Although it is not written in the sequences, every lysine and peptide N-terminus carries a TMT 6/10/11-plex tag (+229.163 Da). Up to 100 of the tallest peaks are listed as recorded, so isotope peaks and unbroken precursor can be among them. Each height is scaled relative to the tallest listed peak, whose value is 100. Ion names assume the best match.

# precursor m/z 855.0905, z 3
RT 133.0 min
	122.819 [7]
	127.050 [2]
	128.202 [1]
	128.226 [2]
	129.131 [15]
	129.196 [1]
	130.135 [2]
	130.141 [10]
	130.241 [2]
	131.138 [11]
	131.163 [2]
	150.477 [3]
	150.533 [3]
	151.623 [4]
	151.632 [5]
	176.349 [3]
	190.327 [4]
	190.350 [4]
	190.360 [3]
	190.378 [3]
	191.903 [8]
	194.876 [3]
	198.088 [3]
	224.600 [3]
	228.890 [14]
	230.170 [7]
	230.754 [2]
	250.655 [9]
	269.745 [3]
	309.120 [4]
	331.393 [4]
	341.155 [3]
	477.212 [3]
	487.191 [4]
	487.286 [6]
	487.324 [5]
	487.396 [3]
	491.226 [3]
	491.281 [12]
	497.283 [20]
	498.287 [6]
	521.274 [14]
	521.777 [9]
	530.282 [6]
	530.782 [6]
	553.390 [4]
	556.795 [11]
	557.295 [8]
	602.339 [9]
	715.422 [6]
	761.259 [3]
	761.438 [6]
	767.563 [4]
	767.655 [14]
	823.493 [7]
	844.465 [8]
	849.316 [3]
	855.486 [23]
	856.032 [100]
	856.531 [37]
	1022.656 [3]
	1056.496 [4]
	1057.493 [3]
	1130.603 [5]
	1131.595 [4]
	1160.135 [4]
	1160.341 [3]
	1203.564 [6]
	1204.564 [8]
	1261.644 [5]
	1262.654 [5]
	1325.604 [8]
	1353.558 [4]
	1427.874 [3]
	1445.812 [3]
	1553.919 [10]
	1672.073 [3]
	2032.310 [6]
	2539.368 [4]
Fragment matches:
y(5)	497.283
y(10)	1056.496
y(11)	1203.564
b(4)	602.339
b(5)	715.422
b(6)	844.465
b(9)	1130.603
b(10)	1261.644
whole tag	230.170
tag reporter	129.131
tag reporter	130.135
tag reporter	130.141
tag reporter	131.138
y(5) iso1	498.287
y(10) iso1	1057.493
y(11) iso1	1204.564
b(10) iso1	1262.654
Call: ESGVLENTAMVFGQMNEPPGAR (prob. 0.90)
Modified residues: only the fixed ones | Molecular formula: C106[13C]4H176N29[15N]O36S2 | Bond coverage: 8 of 21 | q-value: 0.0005 | Protein match: ATP synthase subunit beta (atpD, A0A171J9P8) | Residues the ladder does not order: E1-V4, N7-A9, G13-E17, P18-R22

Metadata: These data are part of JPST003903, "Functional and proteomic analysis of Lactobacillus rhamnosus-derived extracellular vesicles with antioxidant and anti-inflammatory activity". Source organism: Lacticaseibacillus rhamnosus. The sample: strain: BS-Pro-8 (KCTC 15876BP); material: bacterial vesicles (extracellular vesicles and cell-derived vesicles, pooled); method: TMT 6-plex, nano-LC C18, Orbitrap Exploris 480; tmt channels: extracellular vesicles and cell-derived vesicles. Enzyme used for proteolysis: trypsin. Fragmentation method: HCD.